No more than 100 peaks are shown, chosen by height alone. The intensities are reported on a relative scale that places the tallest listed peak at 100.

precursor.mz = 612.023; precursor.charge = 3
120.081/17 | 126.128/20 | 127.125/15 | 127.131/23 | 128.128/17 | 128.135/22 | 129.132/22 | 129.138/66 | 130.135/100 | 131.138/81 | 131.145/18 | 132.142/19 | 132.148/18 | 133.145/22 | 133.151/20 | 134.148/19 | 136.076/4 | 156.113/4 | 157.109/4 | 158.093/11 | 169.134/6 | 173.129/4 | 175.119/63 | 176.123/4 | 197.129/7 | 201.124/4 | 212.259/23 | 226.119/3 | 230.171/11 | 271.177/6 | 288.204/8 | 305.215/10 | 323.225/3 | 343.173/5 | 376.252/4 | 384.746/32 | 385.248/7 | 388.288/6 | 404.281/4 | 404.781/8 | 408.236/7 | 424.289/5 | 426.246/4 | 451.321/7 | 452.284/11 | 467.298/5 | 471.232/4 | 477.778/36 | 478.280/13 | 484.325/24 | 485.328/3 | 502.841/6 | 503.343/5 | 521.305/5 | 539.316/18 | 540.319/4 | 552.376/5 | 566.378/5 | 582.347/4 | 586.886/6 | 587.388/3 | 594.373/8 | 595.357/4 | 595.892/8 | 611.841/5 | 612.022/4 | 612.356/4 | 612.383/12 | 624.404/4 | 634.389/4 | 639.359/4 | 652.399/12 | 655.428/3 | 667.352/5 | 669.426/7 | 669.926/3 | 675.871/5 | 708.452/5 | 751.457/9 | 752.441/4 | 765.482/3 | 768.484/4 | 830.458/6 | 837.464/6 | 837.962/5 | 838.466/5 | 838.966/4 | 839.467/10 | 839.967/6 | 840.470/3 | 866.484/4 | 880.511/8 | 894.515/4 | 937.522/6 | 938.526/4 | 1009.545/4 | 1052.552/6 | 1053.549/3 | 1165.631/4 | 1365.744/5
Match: [+304.2071]-FSILDADRQPVLR
P(correct): 0.99
Competing matches: n/a
Elemental formula: C76[13C]7H137N21[15N]2O23; Matched intensity: 80%; Bond coverage: 9 of 12; Observed mass: 1833.047 Da
Fragment assignments:
- F immonium, 120.081
- tag reporter, 126.128
- tag reporter, 127.125
- tag reporter, 127.131
- tag reporter, 128.128
- tag reporter, 128.135
- tag reporter, 129.132
- tag reporter, 129.138
- tag reporter, 130.135
- tag reporter, 131.138
- tag reporter, 131.145
- tag reporter, 132.142
- tag reporter, 132.148
- tag reporter, 133.145
- tag reporter, 133.151
- tag reporter, 134.148
- y1-H2O, 157.109
- y1-NH3, 158.093
- int PV-CO, 169.134
- int SI-CO, 173.129
- y1, 175.119
- y1 isotope, 176.123
- int PV, 197.129
- int SI, 201.124
- int QP, 226.119
- y2-NH3, 271.177
- y2, 288.204
- intact tag, 305.215
- int ADR, 343.173
- y6²⁺, 384.746
- y6²⁺ isotope, 385.248
- a1, 424.289
- b1, 452.284
- y4-NH3, 467.298
- int ADRQ, 471.232
- y8²⁺, 477.778
- y8²⁺ isotope, 478.280
- y4, 484.325
- y4 isotope, 485.328
- b2-H2O, 521.305
- b2, 539.316
- b2 isotope, 540.319
- y5-NH3, 595.357
- precursor³⁺, 612.022
- precursor³⁺ isotope, 612.356
- a3, 624.404
- b3-H2O, 634.389
- b3, 652.399
- b9-NH3²⁺, 667.352
- b9²⁺, 675.871
- y6-NH3, 751.457
- b4, 765.482
- y6, 768.484
- y7-NH3, 866.484
- b5, 880.511
- y8-NH3, 937.522
- y8-NH3 isotope, 938.526
- y9-NH3, 1052.552
- y9-NH3 isotope, 1053.549
- y10-NH3, 1165.631
- y12-NH3, 1365.744

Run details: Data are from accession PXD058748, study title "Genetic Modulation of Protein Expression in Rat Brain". In terms of species, the sample is from Rattus norvegicus. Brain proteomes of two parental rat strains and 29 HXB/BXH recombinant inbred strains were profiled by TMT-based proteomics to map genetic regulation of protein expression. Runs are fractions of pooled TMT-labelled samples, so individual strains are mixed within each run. The sample: material: whole brain. Proteins were digested with trypsin. The peptide ions were fragmented by HCD; the mass spectrometer was Orbitrap Fusion.